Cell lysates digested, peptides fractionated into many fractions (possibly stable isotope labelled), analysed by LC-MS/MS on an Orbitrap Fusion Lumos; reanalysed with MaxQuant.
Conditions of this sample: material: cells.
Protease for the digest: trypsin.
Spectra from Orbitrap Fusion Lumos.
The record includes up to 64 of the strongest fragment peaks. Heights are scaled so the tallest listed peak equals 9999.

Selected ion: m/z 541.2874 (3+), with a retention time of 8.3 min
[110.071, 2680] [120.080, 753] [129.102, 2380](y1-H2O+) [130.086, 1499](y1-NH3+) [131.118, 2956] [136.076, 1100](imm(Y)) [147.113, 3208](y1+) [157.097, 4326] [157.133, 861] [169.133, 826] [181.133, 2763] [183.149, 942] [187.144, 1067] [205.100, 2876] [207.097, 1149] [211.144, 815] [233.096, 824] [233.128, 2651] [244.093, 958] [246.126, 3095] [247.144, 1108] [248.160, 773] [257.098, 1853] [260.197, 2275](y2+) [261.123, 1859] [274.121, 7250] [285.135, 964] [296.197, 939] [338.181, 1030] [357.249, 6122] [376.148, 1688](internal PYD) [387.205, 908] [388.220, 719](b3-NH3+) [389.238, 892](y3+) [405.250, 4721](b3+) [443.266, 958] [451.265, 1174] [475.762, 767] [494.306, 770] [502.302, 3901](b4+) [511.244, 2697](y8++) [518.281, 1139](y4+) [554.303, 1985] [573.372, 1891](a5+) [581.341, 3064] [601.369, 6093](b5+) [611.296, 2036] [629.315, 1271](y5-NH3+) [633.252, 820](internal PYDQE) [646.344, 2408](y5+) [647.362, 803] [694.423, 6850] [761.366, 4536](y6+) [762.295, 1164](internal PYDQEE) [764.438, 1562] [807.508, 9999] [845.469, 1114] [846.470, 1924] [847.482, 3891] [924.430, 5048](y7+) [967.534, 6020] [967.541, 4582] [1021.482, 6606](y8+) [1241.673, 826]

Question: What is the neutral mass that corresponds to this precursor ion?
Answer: 1620.840 Da [(m/z − 1.00728) × 3].

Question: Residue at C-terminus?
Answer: K = lysine.

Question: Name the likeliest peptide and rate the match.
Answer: KIYPVPYDQEELK [high, 99%]